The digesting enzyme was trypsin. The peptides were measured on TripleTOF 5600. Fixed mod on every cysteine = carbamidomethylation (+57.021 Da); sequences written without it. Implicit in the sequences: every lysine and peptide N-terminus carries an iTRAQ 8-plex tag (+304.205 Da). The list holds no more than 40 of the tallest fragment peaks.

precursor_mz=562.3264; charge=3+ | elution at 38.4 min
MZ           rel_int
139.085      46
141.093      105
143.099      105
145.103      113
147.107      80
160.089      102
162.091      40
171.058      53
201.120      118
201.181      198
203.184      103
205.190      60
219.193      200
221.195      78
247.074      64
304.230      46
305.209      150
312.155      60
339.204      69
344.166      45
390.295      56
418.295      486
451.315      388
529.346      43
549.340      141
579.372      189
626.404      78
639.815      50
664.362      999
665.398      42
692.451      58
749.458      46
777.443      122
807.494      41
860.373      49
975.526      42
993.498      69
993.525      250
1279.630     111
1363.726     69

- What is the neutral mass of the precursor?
  By the relation M = (m/z − 1.00728) × 3, M is 1683.957 Da.

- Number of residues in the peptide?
  9 residues.

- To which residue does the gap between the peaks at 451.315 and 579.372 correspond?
  gap=128.057; residue=glutamine (Q); residue mass=128.059

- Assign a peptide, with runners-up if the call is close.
  LMDITDIQK
Estimated probability: 99%
Runners-up: -

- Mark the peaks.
  451.315: y1 | 579.372: y2 | 692.451: y3 | 807.494: y4 | 418.295: b1 | 549.340: b2 | 664.362: b3 | 777.443: b4 | 993.525: b6 | 975.526: b6-18 | 390.295: a1 | 247.074: internal-MD | 305.209: cleaved tag

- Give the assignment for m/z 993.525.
  The ion observed at m/z 993.525 is b6. It represents the first 6 residues (LMDITD), charge 1+.

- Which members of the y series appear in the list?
  y1, y2, y3 and y4.

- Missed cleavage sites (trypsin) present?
  No missed sites.

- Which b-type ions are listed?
  b1, b2, b3, b4 and b6.